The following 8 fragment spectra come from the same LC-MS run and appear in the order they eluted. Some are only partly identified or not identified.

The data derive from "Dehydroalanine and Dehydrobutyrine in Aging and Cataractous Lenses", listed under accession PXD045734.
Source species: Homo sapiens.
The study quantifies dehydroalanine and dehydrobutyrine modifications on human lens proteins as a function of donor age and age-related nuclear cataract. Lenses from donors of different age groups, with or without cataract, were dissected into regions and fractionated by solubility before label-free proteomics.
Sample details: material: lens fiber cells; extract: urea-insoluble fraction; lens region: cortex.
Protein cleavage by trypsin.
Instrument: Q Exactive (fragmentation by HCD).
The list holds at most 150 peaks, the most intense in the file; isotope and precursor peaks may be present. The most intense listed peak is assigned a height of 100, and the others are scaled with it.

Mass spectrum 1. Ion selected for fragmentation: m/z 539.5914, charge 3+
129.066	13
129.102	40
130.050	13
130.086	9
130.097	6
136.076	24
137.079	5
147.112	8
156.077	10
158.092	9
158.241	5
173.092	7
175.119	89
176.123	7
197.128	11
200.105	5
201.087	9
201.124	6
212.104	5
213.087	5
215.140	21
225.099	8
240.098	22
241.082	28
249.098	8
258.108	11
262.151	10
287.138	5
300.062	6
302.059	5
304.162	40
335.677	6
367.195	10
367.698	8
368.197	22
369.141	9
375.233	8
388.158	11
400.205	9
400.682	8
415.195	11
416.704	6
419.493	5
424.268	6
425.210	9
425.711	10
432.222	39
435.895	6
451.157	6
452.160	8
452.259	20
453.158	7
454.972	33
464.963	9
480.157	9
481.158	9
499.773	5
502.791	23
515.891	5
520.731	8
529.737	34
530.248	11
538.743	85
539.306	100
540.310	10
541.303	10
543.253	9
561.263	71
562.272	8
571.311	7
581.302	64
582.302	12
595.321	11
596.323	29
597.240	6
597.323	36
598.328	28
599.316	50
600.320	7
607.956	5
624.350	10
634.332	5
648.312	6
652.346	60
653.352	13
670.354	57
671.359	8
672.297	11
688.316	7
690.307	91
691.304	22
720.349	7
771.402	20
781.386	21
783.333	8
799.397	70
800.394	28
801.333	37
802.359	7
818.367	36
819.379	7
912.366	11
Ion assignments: 175.119 is y(1), 304.162 is y(2), 432.222 is y(3), 561.263 is y(4), 690.307 is y(5), 818.367 is y(6), 599.316 is b(5), 670.354 is b(6), 335.677 is b(6)(2+), 799.397 is b(7), 400.205 is b(7)(2+), 158.092 is y(1)-NH3, 287.138 is y(2)-NH3, 415.195 is y(3)-NH3, 543.253 is y(4)-H2O, 672.297 is y(5)-H2O, 801.333 is y(6)-NH3, 400.682 is y(6)-H2O(2+), 452.259 is b(4)-H2O, 581.302 is b(5)-H2O, 652.346 is b(6)-H2O, 781.386 is b(7)-H2O, 215.140 is a(2), 771.402 is a(7), 173.092 is internal AE-CO, 201.087 is internal AE, 240.098 is internal EQ-H2O, 258.108 is internal EQ, 176.123 is y(1)+i, 562.272 is y(4)+i, 582.302 is b(5)-H2O+i, 600.320 is b(5)+i, 653.352 is b(6)-H2O+i, 671.359 is b(6)+i, 800.394 is b(7)+i
Best match: EIRAEAEQQ[+0.9840]Q[+0.9840]QER, 0.95

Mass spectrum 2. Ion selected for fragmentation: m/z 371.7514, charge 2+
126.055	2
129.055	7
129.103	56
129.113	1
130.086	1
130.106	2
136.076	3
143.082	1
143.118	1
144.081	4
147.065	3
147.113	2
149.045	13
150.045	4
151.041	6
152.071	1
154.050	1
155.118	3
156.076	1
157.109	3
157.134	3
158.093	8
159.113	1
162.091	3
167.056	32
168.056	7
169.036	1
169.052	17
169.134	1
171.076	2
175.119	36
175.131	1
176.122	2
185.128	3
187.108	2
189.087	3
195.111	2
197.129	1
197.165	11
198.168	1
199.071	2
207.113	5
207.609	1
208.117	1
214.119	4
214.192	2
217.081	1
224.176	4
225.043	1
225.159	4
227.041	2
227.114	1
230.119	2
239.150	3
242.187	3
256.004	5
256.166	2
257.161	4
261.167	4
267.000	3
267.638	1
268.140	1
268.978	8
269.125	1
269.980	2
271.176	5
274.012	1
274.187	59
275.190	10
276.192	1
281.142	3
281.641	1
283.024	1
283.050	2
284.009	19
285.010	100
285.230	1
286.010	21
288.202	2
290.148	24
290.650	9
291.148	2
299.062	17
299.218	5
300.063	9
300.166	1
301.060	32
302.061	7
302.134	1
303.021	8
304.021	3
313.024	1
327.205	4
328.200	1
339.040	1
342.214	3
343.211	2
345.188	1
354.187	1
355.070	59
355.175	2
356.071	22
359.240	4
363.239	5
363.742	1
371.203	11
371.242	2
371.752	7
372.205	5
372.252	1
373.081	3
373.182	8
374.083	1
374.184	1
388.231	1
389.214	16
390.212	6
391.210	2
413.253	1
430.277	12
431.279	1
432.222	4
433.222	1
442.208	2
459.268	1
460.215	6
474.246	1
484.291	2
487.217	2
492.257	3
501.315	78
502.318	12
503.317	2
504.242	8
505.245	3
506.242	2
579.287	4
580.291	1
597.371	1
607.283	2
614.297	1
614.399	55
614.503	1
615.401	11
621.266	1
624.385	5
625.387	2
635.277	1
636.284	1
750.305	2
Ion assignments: 175.119 is y(1), 288.202 is y(2), 359.240 is y(3), 430.277 is y(4), 501.315 is y(5), 614.399 is y(6), 242.187 is b(2), 157.109 is y(1)-H2O, 158.093 is y(1)-NH3, 271.176 is y(2)-NH3, 342.214 is y(3)-NH3, 413.253 is y(4)-NH3, 484.291 is y(5)-NH3, 597.371 is y(6)-NH3, 224.176 is b(2)-H2O, 225.159 is b(2)-NH3, 214.192 is a(2), 285.230 is a(3), 363.239 is prec-NH3(2+), 371.752 is prec(2+), 214.119 is internal AAA, 256.166 is internal LAA, 327.205 is internal LAAA, 129.113 is imm. R, 176.122 is y(1)+i, 363.742 is prec-NH3(2+)+i, 372.252 is prec(2+)+i, 431.279 is y(4)+i, 502.318 is y(5)+i, 503.317 is y(5)+2i, 615.401 is y(6)+i
Best match: KLAAALR, 0.99

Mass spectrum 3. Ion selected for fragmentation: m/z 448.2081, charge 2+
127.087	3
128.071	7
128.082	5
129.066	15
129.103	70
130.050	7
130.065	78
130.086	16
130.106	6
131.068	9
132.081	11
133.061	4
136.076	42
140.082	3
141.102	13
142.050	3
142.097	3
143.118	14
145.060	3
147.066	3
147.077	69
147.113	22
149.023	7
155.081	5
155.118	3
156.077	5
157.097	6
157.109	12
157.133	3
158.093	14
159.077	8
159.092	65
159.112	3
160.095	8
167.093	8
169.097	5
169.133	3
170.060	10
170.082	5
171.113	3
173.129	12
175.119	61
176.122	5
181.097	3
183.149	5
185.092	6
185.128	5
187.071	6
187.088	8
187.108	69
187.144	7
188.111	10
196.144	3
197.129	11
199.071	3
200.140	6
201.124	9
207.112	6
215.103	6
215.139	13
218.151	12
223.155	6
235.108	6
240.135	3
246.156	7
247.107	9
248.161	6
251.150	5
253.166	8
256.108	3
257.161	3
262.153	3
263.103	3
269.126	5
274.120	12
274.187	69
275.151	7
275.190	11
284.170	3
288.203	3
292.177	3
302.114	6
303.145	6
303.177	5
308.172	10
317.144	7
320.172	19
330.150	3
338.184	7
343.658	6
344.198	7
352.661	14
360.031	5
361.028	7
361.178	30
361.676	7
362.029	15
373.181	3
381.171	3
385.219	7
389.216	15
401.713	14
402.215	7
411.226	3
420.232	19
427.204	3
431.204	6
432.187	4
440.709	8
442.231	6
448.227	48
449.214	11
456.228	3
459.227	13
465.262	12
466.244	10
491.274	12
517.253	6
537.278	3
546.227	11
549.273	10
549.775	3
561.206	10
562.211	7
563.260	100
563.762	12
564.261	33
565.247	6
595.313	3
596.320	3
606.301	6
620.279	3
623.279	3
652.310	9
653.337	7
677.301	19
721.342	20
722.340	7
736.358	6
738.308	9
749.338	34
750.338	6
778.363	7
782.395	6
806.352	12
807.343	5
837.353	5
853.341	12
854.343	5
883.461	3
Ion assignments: 147.077 is y(2), 320.172 is b(2), 563.260 is b(4), 749.338 is b(5), 806.352 is b(6), 129.066 is y(2)-H2O, 303.145 is b(2)-NH3, 431.204 is b(3)-NH3, 546.227 is b(4)-NH3, 292.177 is a(2), 420.232 is a(3), 721.342 is a(5), 778.363 is a(6), 136.076 is imm. Y, 159.092 is imm. W, 160.095 is imm. W+i, 564.261 is b(4)+i, 722.340 is a(5)+i, 750.338 is b(5)+i
Best match: RYQDWGA, 0.85 / something unlisted, 0.15

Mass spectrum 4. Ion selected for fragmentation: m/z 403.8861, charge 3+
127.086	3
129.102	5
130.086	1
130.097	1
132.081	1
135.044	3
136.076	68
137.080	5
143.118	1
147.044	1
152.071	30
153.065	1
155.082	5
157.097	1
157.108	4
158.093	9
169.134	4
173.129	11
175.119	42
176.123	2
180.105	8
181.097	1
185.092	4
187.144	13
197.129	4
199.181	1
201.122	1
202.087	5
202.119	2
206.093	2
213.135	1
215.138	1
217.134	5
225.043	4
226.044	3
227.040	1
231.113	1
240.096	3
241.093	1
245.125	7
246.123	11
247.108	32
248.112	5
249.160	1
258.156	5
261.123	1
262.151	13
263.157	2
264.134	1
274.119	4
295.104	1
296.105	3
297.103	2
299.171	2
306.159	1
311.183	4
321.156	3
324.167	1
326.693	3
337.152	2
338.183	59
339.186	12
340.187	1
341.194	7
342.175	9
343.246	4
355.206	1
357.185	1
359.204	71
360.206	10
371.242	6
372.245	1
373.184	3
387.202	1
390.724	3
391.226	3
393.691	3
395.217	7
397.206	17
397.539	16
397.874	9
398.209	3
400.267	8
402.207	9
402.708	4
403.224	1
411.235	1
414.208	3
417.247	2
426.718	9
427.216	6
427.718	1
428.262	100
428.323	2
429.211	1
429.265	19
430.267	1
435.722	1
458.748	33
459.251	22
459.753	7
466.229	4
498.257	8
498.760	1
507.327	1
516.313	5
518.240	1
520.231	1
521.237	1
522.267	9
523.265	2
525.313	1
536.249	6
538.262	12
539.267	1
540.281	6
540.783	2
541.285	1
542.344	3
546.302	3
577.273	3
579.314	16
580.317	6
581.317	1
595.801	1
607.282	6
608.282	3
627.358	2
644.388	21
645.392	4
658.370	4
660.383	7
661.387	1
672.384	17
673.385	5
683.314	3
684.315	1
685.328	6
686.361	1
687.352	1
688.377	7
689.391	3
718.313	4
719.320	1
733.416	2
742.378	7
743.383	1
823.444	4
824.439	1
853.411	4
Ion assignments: no assignments
Best match: unassigned

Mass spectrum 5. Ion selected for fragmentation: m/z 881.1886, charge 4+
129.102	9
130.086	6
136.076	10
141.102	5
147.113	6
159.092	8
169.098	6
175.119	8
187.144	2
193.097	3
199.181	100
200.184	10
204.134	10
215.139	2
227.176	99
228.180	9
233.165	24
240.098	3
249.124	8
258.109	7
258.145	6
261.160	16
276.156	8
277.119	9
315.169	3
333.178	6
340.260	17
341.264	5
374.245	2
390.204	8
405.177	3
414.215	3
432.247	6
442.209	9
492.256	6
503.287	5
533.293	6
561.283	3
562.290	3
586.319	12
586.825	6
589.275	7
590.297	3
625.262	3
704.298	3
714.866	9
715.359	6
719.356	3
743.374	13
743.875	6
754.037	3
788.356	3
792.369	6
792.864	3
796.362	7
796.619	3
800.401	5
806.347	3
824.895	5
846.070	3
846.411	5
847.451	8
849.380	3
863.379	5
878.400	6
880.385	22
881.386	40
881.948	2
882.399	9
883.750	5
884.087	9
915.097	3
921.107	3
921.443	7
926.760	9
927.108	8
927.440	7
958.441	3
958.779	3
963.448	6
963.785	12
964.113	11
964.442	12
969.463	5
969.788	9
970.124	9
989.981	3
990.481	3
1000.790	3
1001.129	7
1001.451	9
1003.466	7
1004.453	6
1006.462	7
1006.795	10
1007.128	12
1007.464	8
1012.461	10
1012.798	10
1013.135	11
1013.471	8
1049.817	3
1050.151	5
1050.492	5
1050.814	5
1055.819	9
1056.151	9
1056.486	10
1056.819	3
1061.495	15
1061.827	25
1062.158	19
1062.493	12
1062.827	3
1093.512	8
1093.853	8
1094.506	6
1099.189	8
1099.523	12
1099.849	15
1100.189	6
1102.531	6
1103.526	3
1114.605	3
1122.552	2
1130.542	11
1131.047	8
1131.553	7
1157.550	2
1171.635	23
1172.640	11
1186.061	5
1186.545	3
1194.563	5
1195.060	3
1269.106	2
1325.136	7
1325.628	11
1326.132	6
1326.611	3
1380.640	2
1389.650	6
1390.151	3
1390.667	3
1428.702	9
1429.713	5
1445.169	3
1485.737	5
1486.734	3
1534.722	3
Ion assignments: 147.113 is y(1), 276.156 is y(2), 432.247 is y(4), 533.293 is y(5), 719.356 is y(6), 847.451 is y(7), 1171.635 is y(10), 586.319 is y(10)(2+), 1428.702 is y(12), 714.866 is y(12)(2+), 1485.737 is y(13), 743.374 is y(13)(2+), 800.401 is y(14)(2+), 921.443 is y(16)(2+), 989.981 is y(17)(2+), 1130.542 is y(20)(2+), 754.037 is y(20)(3+), 1194.563 is y(21)(2+), 1325.136 is y(23)(2+), 883.750 is y(23)(3+), 1389.650 is y(24)(2+), 926.760 is y(24)(3+), 969.463 is y(25)(3+), 1012.461 is y(26)(3+), 1061.495 is y(27)(3+), 1099.189 is y(28)(3+), 227.176 is b(2), 340.260 is b(3), 129.102 is y(1)-H2O, 130.086 is y(1)-NH3, 258.145 is y(2)-H2O, 1093.512 is y(19)-NH3(2+), 1186.061 is y(21)-NH3(2+), 1380.640 is y(24)-H2O(2+), 1445.169 is y(25)-NH3(2+), 199.181 is a(2), 233.165 is internal IF-CO, 240.098 is internal EQ-H2O, 249.124 is internal FE-CO, 258.109 is internal EQ, 261.160 is internal IF, 277.119 is internal FE, 315.169 is internal KE[+57.0215], 374.245 is internal IIF, 390.204 is internal IFE, 405.177 is internal FEQ, 503.287 is internal IIFE, 200.184 is a(2)+i, 228.180 is b(2)+i, 341.264 is b(3)+i, 586.825 is y(10)(2+)+i, 743.875 is y(13)(2+)+i, 884.087 is y(23)(3+)+i, 990.481 is y(17)(2+)+i, 1012.798 is y(26)(3+)+i, 1013.135 is y(26)(3+)+2i, 1013.471 is y(26)(3+)+3i, 1061.827 is y(27)(3+)+i, 1062.158 is y(27)(3+)+2i, 1062.493 is y(27)(3+)+3i, 1099.523 is y(28)(3+)+i, 1099.849 is y(28)(3+)+2i, 1100.189 is y(28)(3+)+3i, 1131.047 is y(20)(2+)+i, 1131.553 is y(20)(2+)+2i, 1172.640 is y(10)+i, 1195.060 is y(21)(2+)+i, 1325.628 is y(23)(2+)+i, 1326.132 is y(23)(2+)+2i, 1390.151 is y(24)(2+)+i, 1429.713 is y(12)+i, 1486.734 is y(13)+i
Best match: IIIFEQENFQGHSHELNGPC[+57.0215]PNLKE[+57.0215]TGVEK, 0.60 / IIIFEQENFQGHSHELNGPC[+57.0215]PNLK[+57.0215]ETGVEK, 0.15 / something unlisted, 0.25

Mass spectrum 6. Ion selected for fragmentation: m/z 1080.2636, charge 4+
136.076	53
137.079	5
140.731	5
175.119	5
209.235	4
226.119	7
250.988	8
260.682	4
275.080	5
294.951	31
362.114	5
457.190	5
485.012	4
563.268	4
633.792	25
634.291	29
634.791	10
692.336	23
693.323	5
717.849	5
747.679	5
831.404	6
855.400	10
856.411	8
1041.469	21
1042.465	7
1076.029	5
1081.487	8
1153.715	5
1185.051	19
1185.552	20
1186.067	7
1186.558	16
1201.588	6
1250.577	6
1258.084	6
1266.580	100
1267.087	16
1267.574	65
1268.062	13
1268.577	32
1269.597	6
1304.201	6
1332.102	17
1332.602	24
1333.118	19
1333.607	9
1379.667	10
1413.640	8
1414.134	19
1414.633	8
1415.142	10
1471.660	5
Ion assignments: 175.119 is y(1), 692.336 is y(5), 855.400 is y(6), 1041.469 is y(8), 1266.580 is y(10), 633.792 is y(10)(2+), 1379.667 is y(11), 275.080 is b(2), 362.114 is b(3), 831.404 is b(7), 747.679 is b(19)(3+), 1185.051 is b(21)(2+), 1332.102 is b(23)(2+), 1413.640 is b(24)(2+), 457.190 is b(4)-H2O, 1258.084 is b(22)-NH3(2+), 226.119 is internal PQ, 136.076 is imm. Y, 137.079 is imm. Y+i, 634.291 is y(10)(2+)+i, 634.791 is y(10)(2+)+2i, 856.411 is y(6)+i, 1042.465 is y(8)+i, 1185.552 is b(21)(2+)+i, 1267.574 is y(10)+i, 1268.577 is y(10)+2i, 1332.602 is b(23)(2+)+i, 1414.134 is b(24)(2+)+i, 1414.633 is b(24)(2+)+2i, 1415.142 is b(24)(2+)+3i
Best match: C[+57.0215]NSIKVEGGTW[+31.9898]AVYERPNFAGYMYILPQGEYPEYQR, 0.30 / something unlisted, 0.70

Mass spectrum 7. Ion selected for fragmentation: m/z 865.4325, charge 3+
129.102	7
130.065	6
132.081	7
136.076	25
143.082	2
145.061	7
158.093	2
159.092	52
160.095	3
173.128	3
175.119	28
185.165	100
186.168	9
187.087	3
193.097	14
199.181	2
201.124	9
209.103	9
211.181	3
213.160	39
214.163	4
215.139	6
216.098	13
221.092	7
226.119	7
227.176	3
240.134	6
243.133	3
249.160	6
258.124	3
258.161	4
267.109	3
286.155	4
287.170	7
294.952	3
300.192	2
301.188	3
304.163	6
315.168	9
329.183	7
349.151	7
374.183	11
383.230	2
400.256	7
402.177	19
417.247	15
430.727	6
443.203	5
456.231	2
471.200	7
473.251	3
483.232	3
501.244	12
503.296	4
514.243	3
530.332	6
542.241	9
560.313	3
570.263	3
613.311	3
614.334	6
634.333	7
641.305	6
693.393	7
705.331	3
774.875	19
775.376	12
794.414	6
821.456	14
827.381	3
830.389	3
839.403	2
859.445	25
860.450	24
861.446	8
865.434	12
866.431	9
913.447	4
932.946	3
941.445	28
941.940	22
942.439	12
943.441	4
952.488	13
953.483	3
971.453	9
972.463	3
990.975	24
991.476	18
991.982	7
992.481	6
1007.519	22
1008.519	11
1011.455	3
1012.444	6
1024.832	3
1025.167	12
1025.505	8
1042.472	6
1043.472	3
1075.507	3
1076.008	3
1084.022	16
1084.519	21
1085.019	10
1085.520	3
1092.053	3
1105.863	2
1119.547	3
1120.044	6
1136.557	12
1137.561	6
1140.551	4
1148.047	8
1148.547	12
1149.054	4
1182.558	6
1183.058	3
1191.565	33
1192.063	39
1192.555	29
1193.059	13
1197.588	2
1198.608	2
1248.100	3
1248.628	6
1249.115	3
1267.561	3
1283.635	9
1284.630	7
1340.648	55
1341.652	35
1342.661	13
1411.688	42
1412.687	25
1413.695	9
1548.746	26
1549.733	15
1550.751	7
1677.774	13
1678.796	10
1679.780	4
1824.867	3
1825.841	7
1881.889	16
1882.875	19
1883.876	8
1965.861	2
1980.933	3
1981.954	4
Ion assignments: 175.119 is y(1), 304.163 is y(2), 417.247 is y(3), 530.332 is y(4), 693.393 is y(5), 821.456 is y(6), 1007.519 is y(8), 1136.557 is y(9), 1283.635 is y(10), 1340.648 is y(11), 1411.688 is y(12), 1548.746 is y(13), 774.875 is y(13)(2+), 1677.774 is y(14), 839.403 is y(14)(2+), 1824.867 is y(15), 1881.889 is y(16), 941.445 is y(16)(2+), 1980.933 is y(17), 990.975 is y(17)(2+), 1084.022 is y(18)(2+), 1119.547 is y(19)(2+), 1148.047 is y(20)(2+), 1191.565 is y(21)(2+), 1248.100 is y(22)(2+), 213.160 is b(2), 300.192 is b(3), 614.334 is b(6), 158.093 is y(1)-NH3, 286.155 is y(2)-H2O, 830.389 is y(14)-H2O(2+), 932.946 is y(16)-NH3(2+), 1075.507 is y(18)-NH3(2+), 1182.558 is y(21)-H2O(2+), 185.165 is a(2), 865.434 is prec(3+), 145.061 is internal SG, 173.128 is internal LS-CO, 199.181 is internal IL-CO, 201.124 is internal LS, 209.103 is internal HA, 215.139 is internal LE-CO, 216.098 is internal SGA, 227.176 is internal IL, 243.133 is internal LE, 258.124 is internal AW, 267.109 is internal EH, 329.183 is internal LSGA, 402.177 is internal SGAW, 471.200 is internal GFEH, 136.076 is imm. Y, 159.092 is imm. W, 160.095 is imm. W+i, 186.168 is a(2)+i, 214.163 is b(2)+i, 775.376 is y(13)(2+)+i, 941.940 is y(16)(2+)+i, 942.439 is y(16)(2+)+2i, 991.476 is y(17)(2+)+i, 991.982 is y(17)(2+)+2i, 992.481 is y(17)(2+)+3i, 1008.519 is y(8)+i, 1076.008 is y(18)-NH3(2+)+i, 1084.519 is y(18)(2+)+i, 1085.019 is y(18)(2+)+2i, 1085.520 is y(18)(2+)+3i, 1120.044 is y(19)(2+)+i, 1137.561 is y(9)+i, 1148.547 is y(20)(2+)+i, 1149.054 is y(20)(2+)+2i, 1183.058 is y(21)-H2O(2+)+i, 1192.063 is y(21)(2+)+i, 1192.555 is y(21)(2+)+2i, 1193.059 is y(21)(2+)+3i, 1284.630 is y(10)+i, 1341.652 is y(11)+i, 1342.661 is y(11)+2i, 1412.687 is y(12)+i, 1413.695 is y(12)+2i
Best match: VLSGAWVGFEHAGFQ[+0.9840]GQ[+0.9840]QYILER, 0.98

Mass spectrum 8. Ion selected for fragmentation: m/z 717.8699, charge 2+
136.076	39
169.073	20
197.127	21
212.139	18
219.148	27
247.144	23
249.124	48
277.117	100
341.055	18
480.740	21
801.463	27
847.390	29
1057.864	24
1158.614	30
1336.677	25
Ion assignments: no assignments
Best match: no peptide assigned